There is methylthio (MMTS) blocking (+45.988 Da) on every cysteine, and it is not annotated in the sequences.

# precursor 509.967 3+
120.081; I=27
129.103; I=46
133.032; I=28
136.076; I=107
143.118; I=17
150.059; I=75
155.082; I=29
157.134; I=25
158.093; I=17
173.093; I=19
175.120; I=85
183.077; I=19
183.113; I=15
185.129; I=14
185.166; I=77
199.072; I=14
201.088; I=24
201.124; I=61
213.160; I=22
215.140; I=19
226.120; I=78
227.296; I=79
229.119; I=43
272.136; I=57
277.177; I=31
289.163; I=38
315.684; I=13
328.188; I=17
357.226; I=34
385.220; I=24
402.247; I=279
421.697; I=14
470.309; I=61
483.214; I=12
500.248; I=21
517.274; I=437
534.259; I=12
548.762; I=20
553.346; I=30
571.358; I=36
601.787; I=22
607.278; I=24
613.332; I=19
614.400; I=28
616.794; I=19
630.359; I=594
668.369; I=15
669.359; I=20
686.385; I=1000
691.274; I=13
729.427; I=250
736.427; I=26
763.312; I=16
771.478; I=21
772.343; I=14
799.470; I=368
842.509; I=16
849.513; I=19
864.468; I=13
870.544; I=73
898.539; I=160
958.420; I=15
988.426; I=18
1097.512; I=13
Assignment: RLSLTDIVIDINR
Confidence in the match: 99%
Mods: none
Monoisotopic mass: 1526.8780 Da
Bond coverage: 10 of 12
Observed mass: 1526.879 Da
Order not shown by the fragments: R1-S3
Peak labels: 158.093 y1-17, 175.120 y1, 183.113 internal-LS-18, 185.166 internal-IV-28, 201.124 internal-LS, 213.160 internal-IV, 215.140 internal-LT, 229.119 internal-DI, 272.136 y2-17, 277.177 b5-18^2+, 289.163 y2, 315.684 y5^2+, 328.188 internal-DIV, 357.226 b3, 385.220 y3-17, 402.247 y3, 470.309 b4, 500.248 y4-17, 517.274 y4, 553.346 b5-18, 571.358 b5, 613.332 y5-17, 630.359 y5, 668.369 b6-18, 669.359 b6-17, 686.385 b6, 729.427 y6, 771.478 a7, 799.470 b7, 842.509 y7, 870.544 a8, 898.539 b8

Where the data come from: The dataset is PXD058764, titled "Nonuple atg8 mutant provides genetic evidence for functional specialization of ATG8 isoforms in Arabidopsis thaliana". Taxonomy: Arabidopsis thaliana. Conditions of this sample: strain: Col-0; material: seedlings, 7-day-old; extract: streptavidin pull-down of biotinylated proteins, on-bead trypsin digest. Protein cleavage by trypsin. For these measurements the instrument was Orbitrap Exploris 480 and fragmentation was done by HCD.